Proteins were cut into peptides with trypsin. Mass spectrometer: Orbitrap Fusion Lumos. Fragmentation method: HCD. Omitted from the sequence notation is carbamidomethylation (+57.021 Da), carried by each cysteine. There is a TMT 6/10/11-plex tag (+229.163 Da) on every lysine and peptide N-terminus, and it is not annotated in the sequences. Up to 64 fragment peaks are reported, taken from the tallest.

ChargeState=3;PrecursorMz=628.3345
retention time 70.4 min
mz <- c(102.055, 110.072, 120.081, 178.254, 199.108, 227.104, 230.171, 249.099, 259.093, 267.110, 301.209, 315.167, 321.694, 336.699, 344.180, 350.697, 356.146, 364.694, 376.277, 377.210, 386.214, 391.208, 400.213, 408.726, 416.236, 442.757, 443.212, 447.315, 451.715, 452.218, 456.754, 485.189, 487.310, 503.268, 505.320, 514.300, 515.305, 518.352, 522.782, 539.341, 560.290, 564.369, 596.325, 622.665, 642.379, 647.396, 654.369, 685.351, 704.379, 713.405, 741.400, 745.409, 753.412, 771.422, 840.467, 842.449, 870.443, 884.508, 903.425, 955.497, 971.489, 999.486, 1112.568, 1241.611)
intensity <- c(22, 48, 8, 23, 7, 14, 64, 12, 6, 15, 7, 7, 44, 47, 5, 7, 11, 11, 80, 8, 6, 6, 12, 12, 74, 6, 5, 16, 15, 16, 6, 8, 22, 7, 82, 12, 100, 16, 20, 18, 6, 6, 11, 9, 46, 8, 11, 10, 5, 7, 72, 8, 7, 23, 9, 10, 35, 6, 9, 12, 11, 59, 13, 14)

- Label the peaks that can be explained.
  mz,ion
102.055,Imm-E
110.072,Imm-H
199.108,internal PE-CO
227.104,internal PE
230.171,whole tag
249.099,internal EH-H2O
259.093,internal EE
267.110,internal EH
301.209,b1
321.694,y3++
356.146,internal PEE
376.277,y1
377.210,y4-H2O++
386.214,y4++
416.236,b2
442.757,y5++
485.189,internal PEEE
487.310,a3
505.320,y2
515.305,b3
642.379,y3
713.405,a5
741.400,b5
753.412,y4-H2O
771.422,y4
842.449,a6
870.443,b6
884.508,y5
971.489,a7
999.486,b7
1112.568,b8
1241.611,b9

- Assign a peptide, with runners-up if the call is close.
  {"ADVPEEELEHEK": "firm"}

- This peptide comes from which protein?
  Elongation factor Ts (tsf, B8FRG4), residues 113 to 124.